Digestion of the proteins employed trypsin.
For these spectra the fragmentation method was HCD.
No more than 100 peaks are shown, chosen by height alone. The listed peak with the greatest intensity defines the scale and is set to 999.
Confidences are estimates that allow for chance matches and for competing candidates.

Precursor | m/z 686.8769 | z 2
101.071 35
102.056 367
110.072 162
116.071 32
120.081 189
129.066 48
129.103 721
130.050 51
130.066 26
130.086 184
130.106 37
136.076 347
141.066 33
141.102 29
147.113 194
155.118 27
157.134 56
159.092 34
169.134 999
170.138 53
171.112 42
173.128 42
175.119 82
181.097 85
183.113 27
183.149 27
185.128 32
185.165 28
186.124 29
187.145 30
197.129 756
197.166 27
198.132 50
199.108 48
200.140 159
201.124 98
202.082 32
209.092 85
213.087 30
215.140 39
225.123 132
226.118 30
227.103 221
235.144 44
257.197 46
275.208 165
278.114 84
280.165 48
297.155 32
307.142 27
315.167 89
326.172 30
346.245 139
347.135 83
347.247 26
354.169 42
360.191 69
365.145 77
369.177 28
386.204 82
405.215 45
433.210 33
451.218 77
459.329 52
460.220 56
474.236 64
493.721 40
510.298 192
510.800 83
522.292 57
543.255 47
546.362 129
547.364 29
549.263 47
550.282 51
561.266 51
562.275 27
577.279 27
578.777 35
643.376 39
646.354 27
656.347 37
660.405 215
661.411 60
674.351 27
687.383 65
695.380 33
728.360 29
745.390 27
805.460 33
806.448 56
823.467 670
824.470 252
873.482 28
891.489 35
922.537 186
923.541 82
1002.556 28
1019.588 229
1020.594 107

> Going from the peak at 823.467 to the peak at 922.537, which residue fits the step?
The peaks are 99.070 apart, matching valine (V) with residue mass 99.068.

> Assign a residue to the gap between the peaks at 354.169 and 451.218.
The gap is 97.049, which matches proline (P), residue mass 97.053.

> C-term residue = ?
It is lysine (K).

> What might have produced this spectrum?
[-17.0265]-QLEPVYNSLAKK
Conf.: secure

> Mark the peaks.
imm(Q) (101.071), imm(E) (102.056), y1-H2O (129.103), y1-NH3 (130.086), imm(Y) (136.076), y1 (147.113), internal-LA-CO (157.134), internal-SL-CO (173.128), internal-SL-H2O (183.113), internal-LA (185.128), a2 (197.129), a2+i (198.132), internal-EP-CO (199.108), internal-AK (200.140), internal-SL (201.124), internal-NS (202.082), internal-EP-H2O (209.092), b2 (225.123), internal-EP (227.103), y2-H2O (257.197), y2 (275.208), internal-YN (278.114), internal-NSL-H2O (297.155), internal-NSL (315.167), a3 (326.172), y3 (346.245), internal-YNS-H2O (347.135), y3+i (347.247), b3 (354.169), internal-PVY (360.191), internal-YNS (365.145), internal-NSLA (386.204), b4-H2O (433.210), b4 (451.218), y4 (459.329), internal-PVYN (474.236), y9^2 (510.298), y9^2+i (510.800), a5 (522.292), y5 (546.362), y5+i (547.364), b5 (550.282), internal-PVYNS (561.266), y6-NH3 (643.376), y6 (660.405), y6+i (661.411), internal-PVYNSL (674.351), y7-H2O (805.460), y7-NH3 (806.448), y7 (823.467), y7+i (824.470), y8 (922.537), y8+i (923.541), y9-NH3 (1002.556), y9 (1019.588), y9+i (1020.594)

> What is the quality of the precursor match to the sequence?
Expected m/z 686.8772; deviation -0.4 ppm.